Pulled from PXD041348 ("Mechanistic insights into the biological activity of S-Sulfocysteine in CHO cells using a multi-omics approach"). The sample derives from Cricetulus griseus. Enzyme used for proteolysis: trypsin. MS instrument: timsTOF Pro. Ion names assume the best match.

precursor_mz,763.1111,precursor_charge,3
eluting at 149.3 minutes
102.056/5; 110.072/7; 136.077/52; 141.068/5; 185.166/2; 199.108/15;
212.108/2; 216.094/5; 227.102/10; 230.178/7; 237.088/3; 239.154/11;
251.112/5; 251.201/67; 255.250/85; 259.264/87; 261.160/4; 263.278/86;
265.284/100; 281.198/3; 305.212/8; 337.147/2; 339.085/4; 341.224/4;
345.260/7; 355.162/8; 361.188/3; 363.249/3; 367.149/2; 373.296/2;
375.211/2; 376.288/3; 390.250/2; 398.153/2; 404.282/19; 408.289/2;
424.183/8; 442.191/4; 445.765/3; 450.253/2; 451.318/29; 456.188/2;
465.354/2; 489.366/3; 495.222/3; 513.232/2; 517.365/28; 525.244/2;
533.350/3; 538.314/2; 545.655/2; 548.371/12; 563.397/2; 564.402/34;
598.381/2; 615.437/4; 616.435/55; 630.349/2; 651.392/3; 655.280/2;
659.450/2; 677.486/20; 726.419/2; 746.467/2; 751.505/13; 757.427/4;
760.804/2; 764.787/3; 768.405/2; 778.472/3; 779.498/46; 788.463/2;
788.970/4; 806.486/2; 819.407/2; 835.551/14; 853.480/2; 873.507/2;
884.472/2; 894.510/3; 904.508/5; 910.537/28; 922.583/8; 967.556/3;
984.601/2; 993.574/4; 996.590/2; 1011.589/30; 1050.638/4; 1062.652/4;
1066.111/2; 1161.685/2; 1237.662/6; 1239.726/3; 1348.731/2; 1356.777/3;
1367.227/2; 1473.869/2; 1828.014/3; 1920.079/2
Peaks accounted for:
| m/z | ion |
|---|---|
| 451.318 | y1 +K(+304.21) |
| 564.402 | y2 +L |
| 677.486 | y3 +L |
| 835.551 | y5 +AS |
| 922.583 | y6 +S |
| 1050.638 | y7 +Q |
| 404.282 | b1 +(+304.21)-V |
| 517.365 | b2 +L |
| 616.435 | b3 +V |
| 779.498 | b4 +Y |
| 910.537 | b5 +M |
| 1011.589 | b6 +T |
| 1237.662 | b8 +PE |
| 1161.685 | y8-H2O |
| 993.574 | b6-H2O |
| 1348.731 | b9-NH3 |
| 376.288 | a1 |
| 489.366 | a2 |
| 751.505 | a4 |
| 757.427 | precursor-NH3^3 |
| 337.147 | internal-PEQ-H2O |
| 355.162 | internal-PEQ |
| 442.191 | internal-PEQS |
| 495.222 | internal-VYMT |
| 513.232 | internal-PEQSA |
| 102.056 | imm. E |
| 136.077 | imm. Y |
| 305.212 | intact tag |
Putative peptide: (+304.21)-VLVYMTPEQSASLLK(+304.21)
How sure: 0.99
Could also be: nothing close
PTMs: a TMTpro tag on the N-terminus and a TMTpro tag on K15; Formula: C92[13C]14H177N19[15N]4O29S; Error: -1.7 ppm; Explained intensity: 40%; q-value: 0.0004; Neutral mass: 2286.311 Da; Order not shown by the fragments: P7-E8, A11-S12